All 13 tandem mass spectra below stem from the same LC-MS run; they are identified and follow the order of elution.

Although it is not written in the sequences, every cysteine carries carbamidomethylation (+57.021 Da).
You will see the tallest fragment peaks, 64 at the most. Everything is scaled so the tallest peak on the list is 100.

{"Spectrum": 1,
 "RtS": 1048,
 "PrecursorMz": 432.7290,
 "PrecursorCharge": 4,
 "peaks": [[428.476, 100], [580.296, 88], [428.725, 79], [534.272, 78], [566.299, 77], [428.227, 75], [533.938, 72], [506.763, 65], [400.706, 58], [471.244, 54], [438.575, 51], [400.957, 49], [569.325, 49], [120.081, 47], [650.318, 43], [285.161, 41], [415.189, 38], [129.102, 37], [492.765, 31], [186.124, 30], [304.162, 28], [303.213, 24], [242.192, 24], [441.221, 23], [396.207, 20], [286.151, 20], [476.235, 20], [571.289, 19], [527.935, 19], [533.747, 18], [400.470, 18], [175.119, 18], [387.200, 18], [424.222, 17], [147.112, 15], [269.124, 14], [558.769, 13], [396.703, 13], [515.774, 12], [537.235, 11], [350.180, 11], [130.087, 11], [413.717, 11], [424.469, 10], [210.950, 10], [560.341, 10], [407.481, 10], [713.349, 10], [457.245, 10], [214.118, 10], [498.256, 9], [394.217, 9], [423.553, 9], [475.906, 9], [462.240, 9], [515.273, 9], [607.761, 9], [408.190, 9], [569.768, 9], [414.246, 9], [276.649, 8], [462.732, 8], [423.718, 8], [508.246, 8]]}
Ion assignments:
147.112	y1
303.213	y2
285.161	y4(2+)
394.217	y6(2+)
515.273	y8(2+)
438.575	y10(3+)
400.470	y12(4+)
286.151	b2
415.189	b3
350.180	b5(2+)
471.244	b7(2+)
506.763	b8(2+)
580.296	b9(2+)
387.200	b9(3+)
713.349	b11(2+)
475.906	b11(3+)
527.935	b12(3+)
129.102	y1-18
130.087	y1-17
414.246	y3-18
276.649	y4-17(2+)
269.124	b2-17
462.240	b7-18(2+)
462.732	b7-17(2+)
498.256	b8-17(2+)
571.289	b9-18(2+)
428.227	precursor-18(4+)
428.476	precursor-17(4+)
120.081	imm. F
428.725	precursor-17(4+)+i
Best hit: EREQRLEAFHERK
Posterior probability: 99%

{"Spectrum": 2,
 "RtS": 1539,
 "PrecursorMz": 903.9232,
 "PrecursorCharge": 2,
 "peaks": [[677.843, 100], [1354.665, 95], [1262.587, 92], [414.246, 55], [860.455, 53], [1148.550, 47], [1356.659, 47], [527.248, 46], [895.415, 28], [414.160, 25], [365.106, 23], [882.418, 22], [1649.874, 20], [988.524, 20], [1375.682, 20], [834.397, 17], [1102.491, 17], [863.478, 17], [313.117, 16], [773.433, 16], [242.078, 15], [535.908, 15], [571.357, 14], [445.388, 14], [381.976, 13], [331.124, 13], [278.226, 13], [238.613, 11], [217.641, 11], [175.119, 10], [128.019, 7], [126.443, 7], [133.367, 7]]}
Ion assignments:
175.119	y1
414.246	y4
773.433	y8
860.455	y9
988.524	y10
1148.550	y11
1262.587	y12
1375.682	y13
331.124	b3
242.078	b2-18
313.117	b3-18
414.160	b4-18
527.248	b5-18
895.415	precursor-17(2+)
Best hit: [Carbamyl]-DTATLNCQSSGSKPAAR
Posterior probability: 99%

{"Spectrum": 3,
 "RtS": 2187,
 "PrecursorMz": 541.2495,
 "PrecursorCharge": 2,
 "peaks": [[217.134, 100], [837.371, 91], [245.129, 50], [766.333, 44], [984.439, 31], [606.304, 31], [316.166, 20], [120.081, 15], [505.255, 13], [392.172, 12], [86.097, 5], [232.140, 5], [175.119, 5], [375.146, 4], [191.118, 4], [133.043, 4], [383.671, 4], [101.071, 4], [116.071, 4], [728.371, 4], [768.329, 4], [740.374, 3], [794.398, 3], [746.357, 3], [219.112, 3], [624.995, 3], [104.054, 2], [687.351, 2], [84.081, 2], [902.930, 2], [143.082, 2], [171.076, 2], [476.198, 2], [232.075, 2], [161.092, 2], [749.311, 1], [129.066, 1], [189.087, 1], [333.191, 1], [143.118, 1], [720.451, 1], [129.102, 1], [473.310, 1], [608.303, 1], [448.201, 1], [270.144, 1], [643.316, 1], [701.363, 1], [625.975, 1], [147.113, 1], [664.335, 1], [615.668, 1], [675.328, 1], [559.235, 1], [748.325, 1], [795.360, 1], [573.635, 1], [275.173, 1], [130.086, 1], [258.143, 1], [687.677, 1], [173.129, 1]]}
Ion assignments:
175.119	y1
232.140	y2
392.172	y3
505.255	y4
606.304	y5
766.333	y6
383.671	y6(2+)
837.371	y7
984.439	y8
245.129	b2
316.166	b3
476.198	b4
375.146	y3-17
748.325	y6-18
749.311	y6-17
559.235	b5-18
217.134	a2
448.201	a4
191.118	internal FA-28
219.112	internal FA
232.075	internal AC
86.097	imm. L/I
120.081	imm. F
133.043	imm. C(cam)
Best hit: PFACTICGR
Posterior probability: 99%

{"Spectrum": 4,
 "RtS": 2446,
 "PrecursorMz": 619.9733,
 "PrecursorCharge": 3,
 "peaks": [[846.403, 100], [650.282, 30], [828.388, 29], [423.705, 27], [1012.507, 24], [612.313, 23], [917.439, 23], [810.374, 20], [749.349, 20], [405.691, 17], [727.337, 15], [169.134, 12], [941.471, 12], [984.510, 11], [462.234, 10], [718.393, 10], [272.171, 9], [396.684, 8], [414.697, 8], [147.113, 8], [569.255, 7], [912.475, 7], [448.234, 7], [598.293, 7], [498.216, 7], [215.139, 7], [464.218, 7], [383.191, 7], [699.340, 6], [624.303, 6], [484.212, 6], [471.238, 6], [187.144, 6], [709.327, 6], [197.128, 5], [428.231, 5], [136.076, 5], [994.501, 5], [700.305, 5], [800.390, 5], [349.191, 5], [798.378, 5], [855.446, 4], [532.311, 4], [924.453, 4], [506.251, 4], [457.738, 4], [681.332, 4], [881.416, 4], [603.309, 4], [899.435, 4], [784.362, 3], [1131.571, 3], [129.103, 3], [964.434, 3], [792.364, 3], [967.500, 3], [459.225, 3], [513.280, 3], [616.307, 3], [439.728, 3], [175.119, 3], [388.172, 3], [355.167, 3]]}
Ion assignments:
147.113	y1
349.191	y3
464.218	y4
650.282	y6
749.349	y7
846.403	y8
423.705	y8(2+)
917.439	y9
459.225	y9(2+)
1131.571	y11
727.337	b6
828.388	b7
414.697	b7(2+)
941.471	b8
471.238	b8(2+)
1012.507	b9
129.103	y1-18
899.435	y9-18
484.212	b4-18
709.327	b6-18
355.167	b6-18(2+)
810.374	b7-18
405.691	b7-18(2+)
462.234	b8-18(2+)
994.501	b9-18
699.340	a6
800.390	a7
984.510	a9
169.134	internal PV-28
187.144	internal TL-28
197.128	internal PV
215.139	internal TL
383.191	internal PVGE
498.216	internal PVGED
569.255	internal PVGEDA
Best hit: EERSPQTLAPVGEDAMK
Posterior probability: 99%

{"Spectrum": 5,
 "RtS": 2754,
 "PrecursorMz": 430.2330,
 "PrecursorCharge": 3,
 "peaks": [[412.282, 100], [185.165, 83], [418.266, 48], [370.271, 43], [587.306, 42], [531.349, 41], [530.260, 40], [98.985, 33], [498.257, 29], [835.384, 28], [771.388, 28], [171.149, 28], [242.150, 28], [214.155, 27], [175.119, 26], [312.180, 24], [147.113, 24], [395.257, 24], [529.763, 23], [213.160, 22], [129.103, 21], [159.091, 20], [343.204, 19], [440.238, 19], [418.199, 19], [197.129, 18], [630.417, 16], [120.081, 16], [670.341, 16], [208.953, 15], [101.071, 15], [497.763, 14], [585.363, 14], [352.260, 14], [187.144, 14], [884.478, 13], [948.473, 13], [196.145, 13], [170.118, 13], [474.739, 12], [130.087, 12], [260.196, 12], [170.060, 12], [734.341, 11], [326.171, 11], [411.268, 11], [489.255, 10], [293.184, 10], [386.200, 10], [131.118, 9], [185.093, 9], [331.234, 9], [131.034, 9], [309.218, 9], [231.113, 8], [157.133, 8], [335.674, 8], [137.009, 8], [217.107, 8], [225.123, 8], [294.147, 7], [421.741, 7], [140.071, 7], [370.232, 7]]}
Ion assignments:
175.119	y1
312.180	y2
440.238	y3
587.306	y4
734.341	y5
835.384	y6
418.199	y6(2+)
948.473	y7
474.739	y7(2+)
213.160	b2
670.341	y5-64
771.388	y6-64
386.200	y6-64(2+)
884.478	y7-64
529.763	y8-18(2+)
530.260	y8-17(2+)
185.165	a2
101.071	imm. Q
120.081	imm. F
Best hit: VLQLTM[Oxidation]FQHR
Posterior probability: 99%

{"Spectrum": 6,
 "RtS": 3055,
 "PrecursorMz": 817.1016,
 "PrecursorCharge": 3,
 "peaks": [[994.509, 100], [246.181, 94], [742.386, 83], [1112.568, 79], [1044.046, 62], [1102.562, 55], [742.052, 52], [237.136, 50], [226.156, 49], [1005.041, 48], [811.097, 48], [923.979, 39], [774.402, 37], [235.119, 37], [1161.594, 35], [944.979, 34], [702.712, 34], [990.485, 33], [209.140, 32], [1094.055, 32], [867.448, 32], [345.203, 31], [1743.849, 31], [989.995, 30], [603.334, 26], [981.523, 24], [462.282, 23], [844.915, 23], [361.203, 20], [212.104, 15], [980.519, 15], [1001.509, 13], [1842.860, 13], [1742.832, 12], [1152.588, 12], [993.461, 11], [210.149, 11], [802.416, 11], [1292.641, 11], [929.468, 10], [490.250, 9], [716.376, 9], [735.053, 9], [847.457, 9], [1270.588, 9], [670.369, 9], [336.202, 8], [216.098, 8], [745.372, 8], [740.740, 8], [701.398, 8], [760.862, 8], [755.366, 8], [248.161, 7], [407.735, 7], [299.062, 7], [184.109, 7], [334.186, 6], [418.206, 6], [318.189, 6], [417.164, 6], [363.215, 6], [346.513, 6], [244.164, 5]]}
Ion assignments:
246.181	y2
361.203	y3
490.250	y4
603.334	y5
847.457	y7
1161.594	y10
716.376	y12(2+)
844.915	y15(2+)
944.979	y17(2+)
994.509	y18(2+)
1044.046	y19(2+)
1112.568	y20(2+)
742.052	y20(3+)
774.402	y21(3+)
226.156	b2
363.215	b3
462.282	b4
867.448	b16(2+)
923.979	b17(2+)
980.519	b18(2+)
1102.562	b20(2+)
1152.588	y21-17(2+)
345.203	b3-18
1094.055	b20-17(2+)
811.097	precursor-18(3+)
209.140	internal HV-28
235.119	internal PH
237.136	internal HV
334.186	internal PHV
336.202	internal HVV
742.386	y20(3+)+i
Best hit: KPHVVTVAGENRDAQMLIEDVK
Posterior probability: 99%

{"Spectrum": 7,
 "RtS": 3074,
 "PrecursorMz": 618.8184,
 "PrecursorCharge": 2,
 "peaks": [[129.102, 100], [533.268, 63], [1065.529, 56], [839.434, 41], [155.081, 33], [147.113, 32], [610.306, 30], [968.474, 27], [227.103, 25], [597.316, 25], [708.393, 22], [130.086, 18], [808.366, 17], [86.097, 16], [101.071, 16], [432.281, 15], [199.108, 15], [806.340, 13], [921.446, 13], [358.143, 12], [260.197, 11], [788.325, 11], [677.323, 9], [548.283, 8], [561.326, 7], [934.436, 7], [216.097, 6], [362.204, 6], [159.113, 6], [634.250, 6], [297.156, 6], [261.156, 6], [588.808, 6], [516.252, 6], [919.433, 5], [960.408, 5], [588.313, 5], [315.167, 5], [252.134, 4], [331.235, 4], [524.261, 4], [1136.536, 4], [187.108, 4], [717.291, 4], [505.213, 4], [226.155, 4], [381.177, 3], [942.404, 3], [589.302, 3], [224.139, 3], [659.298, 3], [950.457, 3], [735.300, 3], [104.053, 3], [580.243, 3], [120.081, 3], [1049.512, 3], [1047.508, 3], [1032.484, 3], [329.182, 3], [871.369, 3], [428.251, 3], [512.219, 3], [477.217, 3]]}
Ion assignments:
147.113	y1
260.197	y2
331.235	y3
432.281	y4
561.326	y5
708.393	y6
839.434	y7
968.474	y8
1065.529	y9
533.268	y9(2+)
129.102	y1-18
130.086	y1-17
950.457	y8-18
524.261	y9-18(2+)
252.134	b2-17
381.177	b3-17
512.219	b4-17
788.325	b6-17
960.408	b8-17
610.306	precursor-17(2+)
199.108	internal PE-28
227.103	internal PE
358.143	internal PEM
505.213	internal PEMF
634.250	internal PEMFE
735.300	internal PEMFET
86.097	imm. L/I
104.053	imm. M
120.081	imm. F
Best hit: [Carbamyl]-KPEMFETAIK
Posterior probability: 99%

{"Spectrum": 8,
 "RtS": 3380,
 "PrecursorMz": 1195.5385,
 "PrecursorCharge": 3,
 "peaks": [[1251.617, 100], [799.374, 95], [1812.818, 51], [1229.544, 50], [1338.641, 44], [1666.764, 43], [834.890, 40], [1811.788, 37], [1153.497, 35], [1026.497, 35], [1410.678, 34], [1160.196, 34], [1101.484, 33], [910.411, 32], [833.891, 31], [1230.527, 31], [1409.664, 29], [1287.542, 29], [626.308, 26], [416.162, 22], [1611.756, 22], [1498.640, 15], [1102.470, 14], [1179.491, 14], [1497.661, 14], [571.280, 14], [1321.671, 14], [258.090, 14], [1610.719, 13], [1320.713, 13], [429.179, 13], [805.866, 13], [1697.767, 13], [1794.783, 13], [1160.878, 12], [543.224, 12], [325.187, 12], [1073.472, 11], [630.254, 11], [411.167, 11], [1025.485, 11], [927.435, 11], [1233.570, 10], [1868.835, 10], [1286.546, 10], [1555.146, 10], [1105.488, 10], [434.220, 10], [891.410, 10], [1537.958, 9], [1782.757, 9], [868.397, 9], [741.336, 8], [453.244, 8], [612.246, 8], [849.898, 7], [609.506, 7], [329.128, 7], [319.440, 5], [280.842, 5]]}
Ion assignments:
434.220	y4
571.280	y5
799.374	y7
927.435	y8
1026.497	y9
1251.617	y11
626.308	y11(2+)
1338.641	y12
1409.664	y13
1666.764	y15
833.891	y15(2+)
910.411	y8-17
1610.719	b30-18(2+)
325.187	internal PNL
329.128	internal PCA
453.244	internal PQVQ
1410.678	y13+i
Best hit: [Acetyl]-QMSVNSSIMGMQGPNLSNPCASPQVQPMHSEAK
Posterior probability: 90%

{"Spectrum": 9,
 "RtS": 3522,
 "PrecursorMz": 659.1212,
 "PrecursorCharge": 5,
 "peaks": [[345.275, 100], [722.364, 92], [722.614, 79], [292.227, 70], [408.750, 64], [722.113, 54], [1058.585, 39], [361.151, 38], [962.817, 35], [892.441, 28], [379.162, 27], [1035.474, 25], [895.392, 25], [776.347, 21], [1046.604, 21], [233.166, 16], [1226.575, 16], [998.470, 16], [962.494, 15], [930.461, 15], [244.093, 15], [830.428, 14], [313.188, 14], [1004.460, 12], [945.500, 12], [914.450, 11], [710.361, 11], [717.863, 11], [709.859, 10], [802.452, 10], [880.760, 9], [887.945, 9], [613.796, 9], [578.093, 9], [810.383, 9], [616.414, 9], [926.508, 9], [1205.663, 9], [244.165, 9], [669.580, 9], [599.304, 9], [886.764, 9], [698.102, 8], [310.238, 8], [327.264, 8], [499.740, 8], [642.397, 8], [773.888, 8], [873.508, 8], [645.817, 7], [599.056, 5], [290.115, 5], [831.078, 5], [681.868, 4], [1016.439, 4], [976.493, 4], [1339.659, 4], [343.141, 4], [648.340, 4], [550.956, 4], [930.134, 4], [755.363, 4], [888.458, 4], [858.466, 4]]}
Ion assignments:
408.750	y7(2+)
645.817	y11(2+)
709.859	y12(2+)
773.888	y13(2+)
830.428	y14(2+)
887.945	y15(2+)
892.441	y22(3+)
930.134	y23(3+)
962.494	y24(3+)
244.093	b3
710.361	y12(2+)+i
Best hit: ADGYPIWSRQDDIDLQKDDEDTREALVK
Posterior probability: 90%

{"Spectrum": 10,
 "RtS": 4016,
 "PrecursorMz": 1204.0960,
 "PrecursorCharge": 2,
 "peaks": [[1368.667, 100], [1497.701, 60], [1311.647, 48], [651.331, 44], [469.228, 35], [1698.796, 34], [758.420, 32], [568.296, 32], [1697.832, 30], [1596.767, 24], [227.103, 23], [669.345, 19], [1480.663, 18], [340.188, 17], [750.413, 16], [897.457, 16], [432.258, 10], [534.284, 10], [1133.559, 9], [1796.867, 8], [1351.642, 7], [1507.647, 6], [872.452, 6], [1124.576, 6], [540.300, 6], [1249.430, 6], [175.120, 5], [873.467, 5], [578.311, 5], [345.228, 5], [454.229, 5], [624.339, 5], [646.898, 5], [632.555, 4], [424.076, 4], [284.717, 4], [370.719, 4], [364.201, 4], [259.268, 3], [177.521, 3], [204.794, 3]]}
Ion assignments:
175.120	y1
345.228	y3
432.258	y4
758.420	y7
872.452	y8
1311.647	y12
1368.667	y13
1497.701	y14
1596.767	y15
1697.832	y16
1796.867	y17
1351.642	y13-17
1480.663	y14-17
227.103	internal PE
340.188	internal PEI
469.228	internal PEIE
568.296	internal PEIEV
669.345	internal PEIEVT
Best hit: [Carbamyl]-VPEIEVTVEGPNNNNPQTSAVR
Posterior probability: 99%

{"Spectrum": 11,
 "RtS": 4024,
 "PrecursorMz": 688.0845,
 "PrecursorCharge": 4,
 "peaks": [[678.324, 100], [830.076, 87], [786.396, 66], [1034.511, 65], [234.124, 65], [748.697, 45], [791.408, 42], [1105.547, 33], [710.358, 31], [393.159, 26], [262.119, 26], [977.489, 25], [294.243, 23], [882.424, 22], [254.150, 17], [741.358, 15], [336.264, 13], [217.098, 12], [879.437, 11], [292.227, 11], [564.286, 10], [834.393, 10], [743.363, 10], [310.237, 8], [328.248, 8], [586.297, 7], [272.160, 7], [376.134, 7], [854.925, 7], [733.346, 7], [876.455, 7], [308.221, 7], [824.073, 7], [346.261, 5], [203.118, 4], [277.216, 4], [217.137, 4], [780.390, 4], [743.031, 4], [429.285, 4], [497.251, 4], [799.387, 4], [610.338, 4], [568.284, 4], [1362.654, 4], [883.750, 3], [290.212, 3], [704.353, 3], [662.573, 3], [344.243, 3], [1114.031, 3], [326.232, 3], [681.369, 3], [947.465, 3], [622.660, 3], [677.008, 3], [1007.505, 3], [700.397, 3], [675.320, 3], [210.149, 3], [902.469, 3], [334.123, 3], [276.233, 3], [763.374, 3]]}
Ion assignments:
564.286	y9(2+)
741.358	y12(2+)
854.925	y14(2+)
710.358	y17(3+)
748.697	y18(3+)
786.396	y19(3+)
830.076	y20(3+)
262.119	b2
393.159	b3
733.346	y6-17
834.393	y7-17
947.465	y8-17
1114.031	y18-17(2+)
376.134	b3-17
234.124	a2
Best hit: NFMIDTYRLNPQEYLTSTACRR
Posterior probability: 90%

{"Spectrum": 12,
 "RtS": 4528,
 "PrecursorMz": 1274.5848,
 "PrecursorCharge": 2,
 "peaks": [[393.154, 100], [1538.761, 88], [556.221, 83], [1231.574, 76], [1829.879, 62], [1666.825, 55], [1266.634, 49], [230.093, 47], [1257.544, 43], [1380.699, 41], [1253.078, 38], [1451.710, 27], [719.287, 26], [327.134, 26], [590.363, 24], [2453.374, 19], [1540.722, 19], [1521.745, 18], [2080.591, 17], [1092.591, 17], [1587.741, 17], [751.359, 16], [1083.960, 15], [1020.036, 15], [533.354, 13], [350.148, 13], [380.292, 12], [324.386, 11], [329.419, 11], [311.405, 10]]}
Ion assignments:
590.363	y5
1092.591	y10
1266.634	y12
1380.699	y13
1451.710	y14
1538.761	y15
1666.825	y16
1829.879	y17
230.093	b1
393.154	b2
556.221	b3
719.287	b4
1521.745	y15-17
327.134	internal YY
Best hit: [Carbamyl]-WYYYYQSANSSSMNGLSSLRK
Posterior probability: 99%

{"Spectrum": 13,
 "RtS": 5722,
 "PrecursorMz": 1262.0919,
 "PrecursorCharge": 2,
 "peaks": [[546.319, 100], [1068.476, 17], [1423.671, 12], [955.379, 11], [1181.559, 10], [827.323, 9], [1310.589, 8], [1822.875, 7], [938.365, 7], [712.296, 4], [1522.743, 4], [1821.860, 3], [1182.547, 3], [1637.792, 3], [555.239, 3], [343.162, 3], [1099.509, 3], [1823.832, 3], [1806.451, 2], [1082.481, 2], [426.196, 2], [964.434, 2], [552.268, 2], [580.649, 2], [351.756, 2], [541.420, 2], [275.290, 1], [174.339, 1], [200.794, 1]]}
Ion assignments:
552.268	y4
712.296	y5
827.323	y6
955.379	y7
1068.476	y8
1181.559	y9
1310.589	y10
1423.671	y11
1522.743	y12
1821.860	y15
343.162	b3
1099.509	b10
938.365	y7-17
426.196	b4-18
555.239	b5-18
1082.481	b10-17
1822.875	y15+i
Best hit: DINTEQGQNVLEILQDCFEEK isolated at M+1
Posterior probability: 90%

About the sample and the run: Taxonomy: Homo sapiens. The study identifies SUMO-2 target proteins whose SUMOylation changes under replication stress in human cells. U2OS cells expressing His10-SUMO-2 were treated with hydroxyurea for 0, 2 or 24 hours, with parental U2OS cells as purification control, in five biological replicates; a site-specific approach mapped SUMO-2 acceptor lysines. Conditions of this sample: strain: U2OS; treatment: hydroxyurea; time: 24 h; extract: His10-SUMO-2 conjugate purification (denaturing). The enzyme used for digestion was trypsin. Method used for fragmentation: HCD.